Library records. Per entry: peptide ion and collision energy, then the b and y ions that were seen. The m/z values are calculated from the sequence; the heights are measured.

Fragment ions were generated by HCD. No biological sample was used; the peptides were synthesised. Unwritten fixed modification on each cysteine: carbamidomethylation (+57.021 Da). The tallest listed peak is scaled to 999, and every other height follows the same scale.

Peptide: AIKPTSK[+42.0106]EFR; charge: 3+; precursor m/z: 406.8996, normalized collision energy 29
175.119, 160 = y1
185.128, 120 = b2
311.171, 80 = y4^2+
322.187, 500 = y2
451.230, 480 = y3
453.738, 470 = y7^2+
511.324, 10 = b5
517.785, 819 = y8^2+
598.356, 30 = b6
621.336, 210 = y4
708.367, 290 = y5
809.415, 290 = y6
906.468, 999 = y7

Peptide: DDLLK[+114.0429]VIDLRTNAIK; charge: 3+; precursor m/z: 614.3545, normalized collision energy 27
147.113, 90 = y1
231.061, 130 = b2
260.197, 20 = y2
344.145, 320 = b3
408.259, 669 = y7^2+
457.229, 80 = b4
465.772, 90 = y8^2+
522.314, 150 = y9^2+
570.319, 70 = b9^2+
571.848, 430 = y10^2+
692.917, 999 = y11^2+
699.367, 50 = b5
749.459, 789 = y12^2+
791.433, 60 = b13^2+
798.436, 30 = b6
806.001, 230 = y13^2+
815.510, 30 = y7
863.515, 20 = y14^2+
911.520, 30 = b7
930.537, 20 = y8
1026.547, 60 = b8
1043.621, 20 = y9

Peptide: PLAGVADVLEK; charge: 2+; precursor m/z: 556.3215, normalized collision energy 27
147.113, 40 = y1
211.144, 440 = b2
276.155, 40 = y2
282.181, 160 = b3
339.203, 70 = b4
389.239, 40 = y3
438.271, 70 = b5
488.308, 70 = y4
507.795, 20 = y10^2+
509.308, 20 = b6
603.335, 40 = y5
624.335, 40 = b7
674.372, 200 = y6
723.404, 30 = b8
773.440, 60 = y7
830.462, 320 = y8
836.488, 20 = b9
901.499, 999 = y9
965.530, 20 = b10
1014.583, 200 = y10

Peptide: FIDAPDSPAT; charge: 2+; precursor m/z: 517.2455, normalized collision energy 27
120.066, 999 = y1
191.103, 140 = y2
261.160, 599 = b2
288.155, 819 = y3
375.187, 130 = y4
376.187, 609 = b3
447.224, 320 = b4
544.277, 40 = b5
587.267, 460 = y6
658.304, 120 = y7
659.304, 100 = b6
746.336, 749 = b7
773.331, 80 = y8
843.388, 70 = b8
886.415, 70 = y9
914.425, 330 = b9

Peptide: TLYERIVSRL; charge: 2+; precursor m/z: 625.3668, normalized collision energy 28
132.102, 69 = y1
215.139, 413 = b2
372.248, 655 = y6^2+
375.235, 138 = y3
474.303, 138 = y4
518.301, 103 = y8^2+
559.819, 999 = b9^2+
574.843, 69 = y9^2+
587.388, 241 = y5
663.346, 138 = b5
776.430, 103 = b6
875.499, 241 = b7
962.531, 69 = b8

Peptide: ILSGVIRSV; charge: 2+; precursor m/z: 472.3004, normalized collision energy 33
227.175, 160 = b2
314.207, 10 = b3
361.219, 30 = y3
474.303, 110 = y4
573.372, 40 = y5
630.393, 140 = y6
717.425, 999 = y7
830.509, 150 = y8

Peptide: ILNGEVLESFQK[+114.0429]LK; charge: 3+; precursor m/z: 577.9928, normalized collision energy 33
147.113, 220 = y1
227.175, 350 = b2
260.197, 170 = y2
315.700, 40 = y4^2+
341.218, 100 = b3
389.235, 50 = y5^2+
432.751, 50 = y6^2+
502.335, 430 = y3
527.282, 130 = b5
553.814, 50 = y8^2+
626.351, 240 = b6
630.393, 380 = y4
696.380, 110 = y11^2+
739.435, 60 = b7
753.402, 90 = y12^2+
777.462, 350 = y5
864.494, 999 = y6
993.536, 869 = y7
1106.620, 609 = y8
1205.689, 260 = y9
1391.753, 50 = y11

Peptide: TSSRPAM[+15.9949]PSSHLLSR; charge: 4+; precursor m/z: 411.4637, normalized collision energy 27
175.119, 70 = y1
189.087, 100 = b2
262.151, 60 = y2
299.503, 20 = y8^3+
313.193, 120 = y5^2+
348.515, 10 = y9^3+
356.709, 50 = y6^2+
374.176, 40 = b7^2+
375.235, 240 = y3
400.225, 20 = y7^2+
432.220, 20 = b4
448.751, 320 = y8^2+
456.579, 40 = y12^3+
485.589, 669 = y13^3+
488.319, 250 = y4
514.600, 999 = y14^3+
522.269, 80 = y9^2+
600.310, 40 = b6
606.314, 60 = y11^2+
625.378, 140 = y5
712.410, 150 = y6
747.345, 20 = b7
799.442, 80 = y7
896.495, 100 = y8